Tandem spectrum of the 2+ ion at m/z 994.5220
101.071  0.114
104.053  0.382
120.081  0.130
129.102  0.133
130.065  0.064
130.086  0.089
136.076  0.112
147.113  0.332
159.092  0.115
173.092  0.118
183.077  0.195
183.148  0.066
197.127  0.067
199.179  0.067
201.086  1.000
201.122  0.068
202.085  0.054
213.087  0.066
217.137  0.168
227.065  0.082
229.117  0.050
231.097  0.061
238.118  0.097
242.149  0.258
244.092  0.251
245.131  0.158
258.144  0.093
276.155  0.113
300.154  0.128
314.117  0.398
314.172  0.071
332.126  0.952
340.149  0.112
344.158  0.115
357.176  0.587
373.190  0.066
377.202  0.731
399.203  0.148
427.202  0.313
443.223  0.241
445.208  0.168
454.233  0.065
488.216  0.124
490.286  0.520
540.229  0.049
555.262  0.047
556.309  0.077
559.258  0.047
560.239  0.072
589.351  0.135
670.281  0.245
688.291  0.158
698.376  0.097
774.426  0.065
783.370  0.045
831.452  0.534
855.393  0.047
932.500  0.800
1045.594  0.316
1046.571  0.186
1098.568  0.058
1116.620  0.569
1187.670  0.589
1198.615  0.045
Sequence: EAMLQDIAALTGGQVITEK
Posterior probability: 99%
Mods: none | Chemical formula: C85H146N22O30S | Monoisotopic mass: 1987.0296 Da | Intensity explained: 84% | Cleavages seen: 15 of 18 | Order taken from the database: E1-A2, Q5-D6, G13-Q14
Explained peaks: 201.086 b2, 332.126 b3, 932.500 y9, 377.202 y3, 1187.670 y12, 357.176 int(LQD), 1116.620 y11, 831.452 y8, 490.286 y4, 314.117 b3-H2O, 104.053 Imm-M, 147.113 y1, 1045.594 y10, 427.202 b4-H2O, 242.149 int(LQ), 244.092 int(QD), 670.281 b6-H2O, 183.077 b2-H2O, 445.208 b4, 217.137 int(ML-CO), 688.291 b6, 245.131 int(ML), 589.351 y5, 129.102 y1-H2O, 300.154 int(DIA), 488.216 int(MLQD), 173.092 a2, 344.158 int(TGGQ), 101.071 Imm-Q, 276.155 y2, 258.144 y2-H2O, 130.086 y1-NH3, 201.122 int(DI-CO), 373.190 int(MLQ), 213.087 int(TE-H2O), 774.426 y7, 231.097 int(TE), 229.117 int(DI), 555.262 b5-H2O, 855.393 b8-NH3, 783.370 b7-H2O

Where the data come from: Proteolysis: trypsin. Instrument: Q Exactive. Fragment m/z values are singly charged equivalents where a charge could be assigned, and as recorded otherwise.